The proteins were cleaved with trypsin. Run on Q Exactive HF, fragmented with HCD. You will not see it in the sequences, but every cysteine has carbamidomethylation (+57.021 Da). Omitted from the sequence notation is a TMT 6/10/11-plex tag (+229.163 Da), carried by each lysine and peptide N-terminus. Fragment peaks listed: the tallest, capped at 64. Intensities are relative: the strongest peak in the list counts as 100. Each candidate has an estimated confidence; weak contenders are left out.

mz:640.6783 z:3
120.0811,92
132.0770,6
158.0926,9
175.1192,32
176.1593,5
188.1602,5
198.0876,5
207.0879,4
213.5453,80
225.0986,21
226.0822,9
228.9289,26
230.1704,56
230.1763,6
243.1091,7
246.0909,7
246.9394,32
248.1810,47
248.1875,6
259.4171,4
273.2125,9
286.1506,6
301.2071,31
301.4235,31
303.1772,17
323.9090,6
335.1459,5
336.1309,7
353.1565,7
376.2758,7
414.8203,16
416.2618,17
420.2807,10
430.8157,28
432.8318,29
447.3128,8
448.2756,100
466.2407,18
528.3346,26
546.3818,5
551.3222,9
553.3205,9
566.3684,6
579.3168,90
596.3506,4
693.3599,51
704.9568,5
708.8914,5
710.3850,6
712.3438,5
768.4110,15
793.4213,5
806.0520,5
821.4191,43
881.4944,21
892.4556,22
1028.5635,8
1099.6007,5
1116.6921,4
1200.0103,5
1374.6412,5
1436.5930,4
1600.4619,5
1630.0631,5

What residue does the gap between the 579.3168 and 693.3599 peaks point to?
They sit 114.0431 apart, and that matches asparagine (N) (residue mass 114.0429).

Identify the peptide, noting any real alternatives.
AFMNQAFLQSHIQR (prob. 99%)

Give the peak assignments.
120.08: imm(F)
158.09: y1-NH3
175.12: y1
207.09: internal-SH-H2O
225.10: internal-SH
230.17: tag ion
243.11: internal-NQ
246.09: internal-MN
273.21: a1
286.15: y2-NH3
301.21: b1
303.18: y2
335.15: internal-QSH-H2O
353.16: internal-QSH
416.26: y3
420.28: a2
448.28: b2
466.24: internal-LQSH
551.32: a3
553.32: y4
579.32: b3
693.36: b4
768.41: y6
793.42: a5
821.42: b5
881.49: y7
892.46: b6
1028.56: y8
1099.60: y9

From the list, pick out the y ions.
y1, y2, y3, y4, y6, y7, y8 and y9.

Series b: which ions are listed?
b1, b2, b3, b4, b5 and b6.